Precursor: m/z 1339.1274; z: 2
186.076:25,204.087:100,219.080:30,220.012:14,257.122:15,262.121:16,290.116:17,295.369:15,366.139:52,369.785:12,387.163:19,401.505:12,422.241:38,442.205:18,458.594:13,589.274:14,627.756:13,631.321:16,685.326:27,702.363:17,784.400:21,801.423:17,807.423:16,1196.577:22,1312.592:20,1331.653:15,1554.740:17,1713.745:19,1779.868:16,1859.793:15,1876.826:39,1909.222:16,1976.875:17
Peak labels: y3 at 422.241, y11 at 1196.577, y15 at 1713.745, y16 at 1876.826, b4 at 442.205, b5 at 589.274, b6 at 702.363, b7 at 801.423, y16-NH3 at 1859.793, b6-NH3 at 685.326, b7-NH3 at 784.400
Putative IDs: {"ANQQFLVYC(cam)EIDGSGNGW(ox)TVFQK": "35%"}

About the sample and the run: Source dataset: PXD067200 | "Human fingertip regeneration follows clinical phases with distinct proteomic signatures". The sample was prepared from Homo sapiens. Sample details: material: wound fluid; clinical group: fingertip amputation wound; treatment: silicone finger cap. The digest was prepared with trypsin. MS used: Q Exactive HF.